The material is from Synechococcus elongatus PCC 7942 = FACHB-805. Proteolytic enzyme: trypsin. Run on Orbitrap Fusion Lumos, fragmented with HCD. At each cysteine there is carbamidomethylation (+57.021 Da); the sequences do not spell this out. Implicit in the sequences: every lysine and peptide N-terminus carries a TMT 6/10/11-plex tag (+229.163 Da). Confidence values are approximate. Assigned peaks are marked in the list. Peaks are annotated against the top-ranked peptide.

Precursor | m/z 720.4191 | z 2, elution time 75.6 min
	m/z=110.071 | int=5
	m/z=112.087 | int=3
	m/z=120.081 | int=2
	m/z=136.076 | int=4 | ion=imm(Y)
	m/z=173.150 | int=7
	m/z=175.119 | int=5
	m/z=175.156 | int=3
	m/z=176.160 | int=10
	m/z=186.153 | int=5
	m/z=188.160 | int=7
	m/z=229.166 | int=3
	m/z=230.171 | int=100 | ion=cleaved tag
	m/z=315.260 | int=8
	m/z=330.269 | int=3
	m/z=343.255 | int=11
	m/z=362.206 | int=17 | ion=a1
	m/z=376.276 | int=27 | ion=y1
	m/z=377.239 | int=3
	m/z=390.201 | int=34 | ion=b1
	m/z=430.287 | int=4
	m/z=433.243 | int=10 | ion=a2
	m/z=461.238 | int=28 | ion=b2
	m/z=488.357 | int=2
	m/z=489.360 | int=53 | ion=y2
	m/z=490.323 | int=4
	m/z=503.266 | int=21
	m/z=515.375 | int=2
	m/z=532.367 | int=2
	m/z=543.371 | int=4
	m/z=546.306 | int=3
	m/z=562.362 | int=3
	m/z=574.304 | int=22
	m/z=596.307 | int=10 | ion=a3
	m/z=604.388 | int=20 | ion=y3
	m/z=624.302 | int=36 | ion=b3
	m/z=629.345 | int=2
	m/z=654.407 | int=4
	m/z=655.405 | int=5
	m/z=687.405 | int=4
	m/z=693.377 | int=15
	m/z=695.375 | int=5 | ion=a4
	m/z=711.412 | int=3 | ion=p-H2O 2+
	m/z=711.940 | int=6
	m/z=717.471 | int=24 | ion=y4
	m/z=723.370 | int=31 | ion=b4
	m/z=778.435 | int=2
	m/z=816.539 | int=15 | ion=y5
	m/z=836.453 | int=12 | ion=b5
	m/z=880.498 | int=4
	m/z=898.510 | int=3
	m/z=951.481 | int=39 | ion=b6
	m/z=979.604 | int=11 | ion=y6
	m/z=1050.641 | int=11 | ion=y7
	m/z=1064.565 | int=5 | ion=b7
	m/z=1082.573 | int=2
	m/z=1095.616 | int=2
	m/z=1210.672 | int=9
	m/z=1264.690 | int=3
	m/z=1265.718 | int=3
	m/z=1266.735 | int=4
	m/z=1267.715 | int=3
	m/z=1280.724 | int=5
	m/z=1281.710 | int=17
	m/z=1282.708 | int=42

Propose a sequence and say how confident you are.
1. CAYVLDLK - 0.99

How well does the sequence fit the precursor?
Referenced to the computed m/z of 720.4203, the error is -1.6 ppm.

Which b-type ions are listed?
b1, b2, b3, b4, b5, b6 and b7.